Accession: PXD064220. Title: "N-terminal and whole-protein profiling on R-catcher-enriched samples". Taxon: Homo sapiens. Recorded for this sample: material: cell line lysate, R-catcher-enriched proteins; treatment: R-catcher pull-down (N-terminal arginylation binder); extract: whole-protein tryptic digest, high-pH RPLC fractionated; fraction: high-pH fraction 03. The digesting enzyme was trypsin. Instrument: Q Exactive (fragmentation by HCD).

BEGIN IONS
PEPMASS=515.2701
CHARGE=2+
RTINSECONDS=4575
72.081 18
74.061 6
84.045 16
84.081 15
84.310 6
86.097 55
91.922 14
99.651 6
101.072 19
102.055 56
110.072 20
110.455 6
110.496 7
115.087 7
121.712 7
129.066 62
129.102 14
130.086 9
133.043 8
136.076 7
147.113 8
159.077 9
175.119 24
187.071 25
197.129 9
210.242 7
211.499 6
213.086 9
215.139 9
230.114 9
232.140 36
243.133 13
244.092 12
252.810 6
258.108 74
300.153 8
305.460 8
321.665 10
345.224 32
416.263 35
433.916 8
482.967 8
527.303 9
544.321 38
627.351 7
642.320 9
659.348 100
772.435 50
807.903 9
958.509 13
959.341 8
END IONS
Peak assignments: [(175.119, "y(1)"), (232.140, "y(2)"), (345.224, "y(3)"), (416.263, "y(4)"), (544.321, "y(5)"), (659.348, "y(6)"), (772.435, "y(7)"), (958.509, "y(9)"), (129.066, "b(2)"), (258.108, "b(3)"), (642.320, "y(6)-NH3"), (321.665, "y(6)-NH3++"), (101.072, "a(2)"), (230.114, "a(3)"), (159.077, "int(GE-CO)"), (187.071, "int(GE)"), (215.139, "int(EL-CO)"), (243.133, "int(EL)"), (244.092, "int(DQ)"), (84.045, "Imm-E-H2O"), (86.097, "Imm-L/I"), (102.055, "Imm-E")]
Ranked matches:
* AGELDQALGR (99%)
Modified residues: none
Theoretical neutral mass: 1028.5251 Da
Mass error: +0.6 ppm
Matched intensity: 73%
Bonds covered: 9 of 9
Species: Homo sapiens
Order not shown by the fragments: none